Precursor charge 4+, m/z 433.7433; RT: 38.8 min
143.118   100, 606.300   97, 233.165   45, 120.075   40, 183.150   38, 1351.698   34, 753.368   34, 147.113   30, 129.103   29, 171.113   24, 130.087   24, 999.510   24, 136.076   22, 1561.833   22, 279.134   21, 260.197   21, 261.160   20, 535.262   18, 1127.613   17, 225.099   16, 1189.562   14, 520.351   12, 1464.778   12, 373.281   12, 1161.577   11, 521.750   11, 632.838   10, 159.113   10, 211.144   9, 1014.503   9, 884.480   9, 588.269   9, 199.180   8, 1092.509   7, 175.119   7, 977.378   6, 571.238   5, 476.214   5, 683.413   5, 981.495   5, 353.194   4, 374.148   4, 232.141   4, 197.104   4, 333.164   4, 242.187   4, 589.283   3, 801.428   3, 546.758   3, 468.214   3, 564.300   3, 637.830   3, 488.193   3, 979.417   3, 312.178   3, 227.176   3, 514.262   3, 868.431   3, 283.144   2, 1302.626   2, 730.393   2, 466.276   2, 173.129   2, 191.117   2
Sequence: AVPLSHKDSNYFLLK, very strong
Modified residues: none; Error: +4.9 ppm; Share of listed intensity explained: 61%; Bond coverage: 12 of 14; Protein: 6-phosphogluconolactonase (SMACR_00174, A0A8S8ZIU3); Taxon: Sordaria macrospora; Observed mass: 1730.944 Da
Marked peaks: 129.103 -> y1-18 | 130.087 -> y1-17 | 136.076 -> imm Y | 143.118 -> a2 | 147.113 -> y1 | 171.113 -> b2 | 183.150 -> internal PL-28 | 197.104 -> internal SH-28 | 199.180 -> internal LL-28 | 211.144 -> internal PL | 225.099 -> internal SH | 227.176 -> internal LL | 233.165 -> internal FL-28 | 242.187 -> y2-18 | 260.197 -> y2 | 261.160 -> internal FL | 353.194 -> internal SHK | 373.281 -> y3 | 466.276 -> internal LSHK | 520.351 -> y4 | 564.300 -> y9^2 | 632.838 -> y10^2 | 683.413 -> y5 | 884.480 -> y7 | 981.495 -> y8-18 | 999.510 -> y8 | 1127.613 -> y9 | 1351.698 -> y11 | 1464.778 -> y12 | 1561.833 -> y13

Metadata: The biological material was derived from Sordaria macrospora. The sample: strain: R19027 (wild type); genotype: wild type; genome: PRJNA391581; material: mycelium; time: 7 days; medium: BMM liquid medium; method: trypsin digestion, pH 8. Protease for the digest: trypsin.